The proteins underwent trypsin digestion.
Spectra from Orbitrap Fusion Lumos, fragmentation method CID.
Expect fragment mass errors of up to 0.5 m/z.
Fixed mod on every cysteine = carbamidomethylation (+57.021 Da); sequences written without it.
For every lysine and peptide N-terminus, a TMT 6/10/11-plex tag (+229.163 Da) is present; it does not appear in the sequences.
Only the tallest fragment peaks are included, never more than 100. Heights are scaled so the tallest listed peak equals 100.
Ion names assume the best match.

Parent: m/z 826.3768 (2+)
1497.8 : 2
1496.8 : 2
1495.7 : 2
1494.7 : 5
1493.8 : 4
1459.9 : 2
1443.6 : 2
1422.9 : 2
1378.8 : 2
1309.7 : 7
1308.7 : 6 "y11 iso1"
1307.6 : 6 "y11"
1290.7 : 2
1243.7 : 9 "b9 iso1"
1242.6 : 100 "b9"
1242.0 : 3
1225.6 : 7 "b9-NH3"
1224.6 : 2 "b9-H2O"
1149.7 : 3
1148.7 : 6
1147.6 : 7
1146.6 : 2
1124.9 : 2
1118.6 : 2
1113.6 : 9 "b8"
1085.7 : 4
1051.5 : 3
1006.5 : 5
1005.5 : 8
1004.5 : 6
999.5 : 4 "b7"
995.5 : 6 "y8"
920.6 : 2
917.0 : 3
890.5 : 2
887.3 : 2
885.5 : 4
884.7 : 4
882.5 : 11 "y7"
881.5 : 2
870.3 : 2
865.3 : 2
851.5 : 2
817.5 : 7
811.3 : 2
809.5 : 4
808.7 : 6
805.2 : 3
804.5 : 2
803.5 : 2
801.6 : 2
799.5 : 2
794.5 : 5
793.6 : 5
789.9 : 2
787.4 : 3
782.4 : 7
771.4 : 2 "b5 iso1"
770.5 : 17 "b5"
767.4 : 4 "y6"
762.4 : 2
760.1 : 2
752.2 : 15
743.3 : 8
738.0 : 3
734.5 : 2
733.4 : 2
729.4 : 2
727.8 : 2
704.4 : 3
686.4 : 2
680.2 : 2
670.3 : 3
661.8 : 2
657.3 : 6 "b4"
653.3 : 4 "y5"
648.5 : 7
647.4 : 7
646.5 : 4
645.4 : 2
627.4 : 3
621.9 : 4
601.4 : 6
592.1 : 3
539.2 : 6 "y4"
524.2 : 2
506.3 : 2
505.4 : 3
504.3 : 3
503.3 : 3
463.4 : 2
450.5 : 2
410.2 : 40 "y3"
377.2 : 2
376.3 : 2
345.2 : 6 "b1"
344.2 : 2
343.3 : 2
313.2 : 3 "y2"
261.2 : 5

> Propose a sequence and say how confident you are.
DPSQIDNNEPYM (confidence 99%)

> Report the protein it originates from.
Eukaryotic translation initiation factor 3 subunit I (EIF3I, Q13347), residues 129 to 140.

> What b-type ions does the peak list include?
b1, b4, b5, b7, b8 and b9.

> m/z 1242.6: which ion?
The signal at m/z 1242.6 corresponds to b9, namely the first 9 residues (DPSQIDNNE), charge 1+.